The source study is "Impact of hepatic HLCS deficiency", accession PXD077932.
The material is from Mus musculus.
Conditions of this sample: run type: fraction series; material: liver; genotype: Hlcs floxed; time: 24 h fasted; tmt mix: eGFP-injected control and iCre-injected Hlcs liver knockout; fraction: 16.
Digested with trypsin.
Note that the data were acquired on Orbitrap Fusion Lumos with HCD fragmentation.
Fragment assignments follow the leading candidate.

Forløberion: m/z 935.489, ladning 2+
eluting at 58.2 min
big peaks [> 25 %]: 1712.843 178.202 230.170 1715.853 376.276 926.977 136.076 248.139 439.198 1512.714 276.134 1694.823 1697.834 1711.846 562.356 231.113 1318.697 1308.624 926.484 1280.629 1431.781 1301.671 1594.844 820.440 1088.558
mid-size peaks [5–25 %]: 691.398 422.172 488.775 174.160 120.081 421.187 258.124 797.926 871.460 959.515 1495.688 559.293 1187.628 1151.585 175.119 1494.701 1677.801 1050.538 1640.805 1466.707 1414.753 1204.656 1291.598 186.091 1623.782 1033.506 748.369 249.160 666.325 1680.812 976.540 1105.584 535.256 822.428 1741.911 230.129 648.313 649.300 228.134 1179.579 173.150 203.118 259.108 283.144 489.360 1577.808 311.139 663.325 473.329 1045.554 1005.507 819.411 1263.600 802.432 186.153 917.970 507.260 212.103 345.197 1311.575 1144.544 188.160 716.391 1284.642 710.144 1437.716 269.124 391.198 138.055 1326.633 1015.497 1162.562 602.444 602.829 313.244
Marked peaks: y1 376.276, y2 562.356, y3 691.398, y4 820.440, y5 976.540, y6 1105.584, y7 1204.656, y7²⁺ 602.829, y8 1318.697, y9 1431.781, y9²⁺ 716.391, y10 1594.844, y10²⁺ 797.926, y11 1741.911, y11²⁺ 871.460, b2 276.134, b3 439.198, b5 666.325, b8 1050.538, b9 1179.579, b10 1308.624, b11 1494.701, y4-H2O 802.432, y5-NH3 959.515, y6-NH3 1088.558, y7-NH3 1187.628, y8-NH3 1301.671, y9-NH3 1414.753, y10-NH3 1577.808, b2-H2O 258.124, b2-NH3 259.108, b3-H2O 421.187, b3-NH3 422.172, b4-NH3 535.256, b5-H2O 648.313, b5-NH3 649.300, b6-NH3 748.369, b8-NH3 1033.506, b9-NH3 1162.562, b10-NH3 1291.598, a2 248.139, a9 1151.585, a10 1280.629, a11 1466.707, p-H2O²⁺ 926.484, p-NH3²⁺ 926.977, int. IN 228.134, int. FY-CO 283.144, int. FY 311.139, int. YIN 391.198, imm. F 120.081, imm. Y 136.076, whole tag 230.170
Peptide call: QFYINVEREEWK(tmt)
Confidence: 0.99
Competing matches: none
PTMs: a TMT 6/10/11-plex tag on K12
Molecular formula: C84[13C]4H129N20[15N]O24
Share of listed intensity explained: 59%
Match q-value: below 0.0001